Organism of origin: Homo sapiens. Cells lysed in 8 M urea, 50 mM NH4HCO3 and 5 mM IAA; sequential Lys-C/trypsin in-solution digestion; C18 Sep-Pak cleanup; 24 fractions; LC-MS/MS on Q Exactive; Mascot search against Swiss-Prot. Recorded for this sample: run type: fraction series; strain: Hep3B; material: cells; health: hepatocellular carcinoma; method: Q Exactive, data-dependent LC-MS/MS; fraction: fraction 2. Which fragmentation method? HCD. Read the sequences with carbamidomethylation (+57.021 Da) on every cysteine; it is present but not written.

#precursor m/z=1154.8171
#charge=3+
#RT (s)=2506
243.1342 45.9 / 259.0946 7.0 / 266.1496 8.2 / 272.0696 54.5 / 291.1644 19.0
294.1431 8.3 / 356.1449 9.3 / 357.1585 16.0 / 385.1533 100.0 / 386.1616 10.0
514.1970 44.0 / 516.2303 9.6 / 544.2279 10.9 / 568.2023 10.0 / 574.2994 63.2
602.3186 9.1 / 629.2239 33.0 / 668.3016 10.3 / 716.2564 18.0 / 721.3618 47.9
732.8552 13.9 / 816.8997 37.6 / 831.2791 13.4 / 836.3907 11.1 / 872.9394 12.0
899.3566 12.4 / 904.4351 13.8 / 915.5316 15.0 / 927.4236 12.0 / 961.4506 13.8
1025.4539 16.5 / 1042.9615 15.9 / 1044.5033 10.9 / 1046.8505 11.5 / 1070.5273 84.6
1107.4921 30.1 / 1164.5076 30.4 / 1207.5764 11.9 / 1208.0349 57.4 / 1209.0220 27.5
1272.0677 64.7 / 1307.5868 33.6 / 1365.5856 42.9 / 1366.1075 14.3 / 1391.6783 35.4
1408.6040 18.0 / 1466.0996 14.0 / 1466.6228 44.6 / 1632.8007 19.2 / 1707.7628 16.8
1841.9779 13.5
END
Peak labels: int LE at 243.13 | b2-H2O at 272.07 | y3 at 291.16 | b3-H2O at 385.15 | b4-H2O at 514.20 | y5 at 574.30 | b5-H2O at 629.22 | b6-H2O at 716.26 | y6 at 721.36 | y12(2+) at 732.86 | y14(2+) at 816.90 | b7-H2O at 831.28 | y7 at 836.39 | y17(2+) at 961.45 | y18(2+) at 1042.96 | y19(2+) at 1107.49 | y20(2+) at 1164.51 | y10 at 1207.58 | y21(2+) at 1208.03 | y23(2+) at 1272.07 | y24(2+) at 1307.59 | y26(2+) at 1408.60 | y27(2+) at 1466.10 | y14 at 1632.80
Likeliest peptide: Q(deam)CLEDSDAGASNEYDSSPAAWNKEDFPWSGK
Probability: 98%
Elemental formula: C148H208N38O57S
Monoisotopic mass: 3461.4266 Da
Error: +0.8 ppm